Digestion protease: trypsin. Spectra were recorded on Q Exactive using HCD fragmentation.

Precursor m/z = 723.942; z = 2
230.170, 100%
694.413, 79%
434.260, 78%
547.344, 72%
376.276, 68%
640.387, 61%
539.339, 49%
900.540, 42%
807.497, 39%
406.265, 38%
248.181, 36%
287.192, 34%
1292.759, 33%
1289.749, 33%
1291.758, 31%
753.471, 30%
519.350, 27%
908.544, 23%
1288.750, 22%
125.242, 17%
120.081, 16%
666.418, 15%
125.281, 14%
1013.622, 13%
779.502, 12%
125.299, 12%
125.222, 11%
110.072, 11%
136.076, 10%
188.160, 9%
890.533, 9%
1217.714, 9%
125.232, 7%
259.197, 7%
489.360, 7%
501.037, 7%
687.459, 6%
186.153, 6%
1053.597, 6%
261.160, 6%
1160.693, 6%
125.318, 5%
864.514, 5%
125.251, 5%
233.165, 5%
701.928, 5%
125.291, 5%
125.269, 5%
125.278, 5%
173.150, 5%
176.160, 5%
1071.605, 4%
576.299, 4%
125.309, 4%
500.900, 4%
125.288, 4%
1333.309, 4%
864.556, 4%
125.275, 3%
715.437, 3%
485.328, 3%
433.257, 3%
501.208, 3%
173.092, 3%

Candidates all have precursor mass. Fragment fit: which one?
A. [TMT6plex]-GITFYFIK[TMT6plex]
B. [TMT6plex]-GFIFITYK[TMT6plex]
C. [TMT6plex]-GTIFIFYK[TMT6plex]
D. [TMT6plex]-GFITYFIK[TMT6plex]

[TMT6plex]-GFIFITYK[TMT6plex], candidate B. Number of matched b and y ions: 5 for A, 14 for B, 6 for C and 9 for D.

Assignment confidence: confident, 99%
Annotation: {"immonium F": 120.081, "immonium Y": 136.076, "cleaved tag": 230.170, "int FI-CO": 233.165, "a1": 259.197, "int FI": 261.160, "b1": 287.192, "y1": 376.276, "a2": 406.265, "b2": 434.260, "a3": 519.350, "y2": 539.339, "b3": 547.344, "y3": 640.387, "a4": 666.418, "b4": 694.413, "y4": 753.471, "a5": 779.502, "b5": 807.497, "b6-H2O": 890.533, "y5": 900.540, "b6": 908.544, "y6": 1013.622, "b7-H2O": 1053.597, "b7": 1071.605, "y7": 1160.693}